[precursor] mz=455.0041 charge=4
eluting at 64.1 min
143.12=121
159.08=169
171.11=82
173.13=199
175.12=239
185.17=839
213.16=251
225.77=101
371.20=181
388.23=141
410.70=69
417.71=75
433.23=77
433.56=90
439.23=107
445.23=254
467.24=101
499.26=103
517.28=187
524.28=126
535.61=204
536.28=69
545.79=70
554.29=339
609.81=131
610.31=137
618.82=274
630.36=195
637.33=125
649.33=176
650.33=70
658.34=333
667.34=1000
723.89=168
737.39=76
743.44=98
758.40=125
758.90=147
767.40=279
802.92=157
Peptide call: LVASLPEGGVLLLENVR plus a potassium ion in place of a proton (+37.956 Da), site not determined (prob. 90%)
Explained peaks: int(VA-CO) 143.12 | int(AS) 159.08 | int(VA) 171.11 | y1 175.12 | a2 185.17 | b2 213.16 | y3-NH3 371.20 | y3 388.23 | y4-H2O 499.26 | y4 517.28 | y11-H2O++ 609.81 | y11-NH3++ 610.31 | y11++ 618.82 | y5 630.36 | y12-H2O++ 658.34 | y12++ 667.34 | y13++ 723.89 | y6 743.44 | y14-H2O++ 758.40 | y14-NH3++ 758.90 | y14++ 767.40 | y15++ 802.92

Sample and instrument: Protease: trypsin. Fragmentation = HCD.